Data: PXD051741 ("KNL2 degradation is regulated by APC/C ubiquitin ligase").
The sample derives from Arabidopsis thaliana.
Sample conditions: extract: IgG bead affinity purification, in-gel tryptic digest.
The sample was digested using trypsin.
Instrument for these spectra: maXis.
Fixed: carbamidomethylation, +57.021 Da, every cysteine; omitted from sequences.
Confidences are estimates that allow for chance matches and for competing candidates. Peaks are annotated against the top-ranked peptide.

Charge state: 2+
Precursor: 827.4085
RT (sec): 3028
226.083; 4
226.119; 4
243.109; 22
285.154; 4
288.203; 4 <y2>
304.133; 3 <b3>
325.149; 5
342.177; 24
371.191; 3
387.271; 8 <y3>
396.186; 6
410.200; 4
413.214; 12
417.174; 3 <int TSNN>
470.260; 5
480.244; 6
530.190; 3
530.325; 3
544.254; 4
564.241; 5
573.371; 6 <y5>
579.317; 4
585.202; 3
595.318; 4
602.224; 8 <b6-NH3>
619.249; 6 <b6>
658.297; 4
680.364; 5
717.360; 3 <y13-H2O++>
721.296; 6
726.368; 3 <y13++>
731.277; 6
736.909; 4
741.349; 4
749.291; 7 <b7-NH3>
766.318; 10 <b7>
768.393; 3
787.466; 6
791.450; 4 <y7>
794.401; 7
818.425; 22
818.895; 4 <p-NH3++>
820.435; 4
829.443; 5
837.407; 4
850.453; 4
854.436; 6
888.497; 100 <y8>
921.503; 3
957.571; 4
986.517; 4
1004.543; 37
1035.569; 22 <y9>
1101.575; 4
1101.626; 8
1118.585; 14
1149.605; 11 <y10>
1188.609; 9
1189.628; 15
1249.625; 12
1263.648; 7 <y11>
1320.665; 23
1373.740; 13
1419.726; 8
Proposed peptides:
1) AMTSNNFPSMSVVLR - confident, 99%
Molecular formula: C70H116N20O22S2; Precursor mass error: +0.6 ppm; Bonds covered: 10 of 14; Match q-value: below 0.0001; Observed mass: 1652.802 Da